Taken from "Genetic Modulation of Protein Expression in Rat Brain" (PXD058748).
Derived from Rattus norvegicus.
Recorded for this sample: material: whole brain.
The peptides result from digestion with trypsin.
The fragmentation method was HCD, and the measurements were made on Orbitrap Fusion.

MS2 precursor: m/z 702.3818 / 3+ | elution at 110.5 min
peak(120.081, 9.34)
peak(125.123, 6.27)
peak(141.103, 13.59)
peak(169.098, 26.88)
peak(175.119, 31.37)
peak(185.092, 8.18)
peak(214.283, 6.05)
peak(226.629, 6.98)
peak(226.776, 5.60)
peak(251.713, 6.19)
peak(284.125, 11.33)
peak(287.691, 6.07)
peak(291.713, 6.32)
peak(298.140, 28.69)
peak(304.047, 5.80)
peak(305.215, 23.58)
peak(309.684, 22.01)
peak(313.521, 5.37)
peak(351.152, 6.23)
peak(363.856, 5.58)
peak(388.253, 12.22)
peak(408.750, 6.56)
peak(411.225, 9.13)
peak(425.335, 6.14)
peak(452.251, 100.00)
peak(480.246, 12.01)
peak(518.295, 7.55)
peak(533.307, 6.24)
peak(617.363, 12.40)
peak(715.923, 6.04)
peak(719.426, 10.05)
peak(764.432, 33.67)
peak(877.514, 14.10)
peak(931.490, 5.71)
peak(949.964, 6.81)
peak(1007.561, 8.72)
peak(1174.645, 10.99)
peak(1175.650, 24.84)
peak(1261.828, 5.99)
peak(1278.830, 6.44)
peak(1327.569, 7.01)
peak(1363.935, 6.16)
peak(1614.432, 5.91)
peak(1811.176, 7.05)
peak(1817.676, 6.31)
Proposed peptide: (tmtpro)-M(ox)PPAVDPAELFVLTER, very likely
Formula: C89[13C]7H154N20[15N]2O28S
Calculated monoisotopic mass: 2104.1199 Da
Mass error: +1.7 ppm
Explained intensity: 53%
Bond coverage: 7 of 15
Observed mass: 2104.124 Da
Order not shown by the fragments: P2-D6, P7-E9, L13-E15
Identified fragments: {"b1": 452.251, "y6": 764.432, "y1": 175.119, "int. PAE": 298.140, "intact tag": 305.215, "y7": 877.514, "y5": 617.363, "int. PPAVD": 480.246, "int. DPA": 284.125, "y10": 1174.645, "imm. F": 120.081, "int. PAEL": 411.225, "y4": 518.295, "b6": 931.490}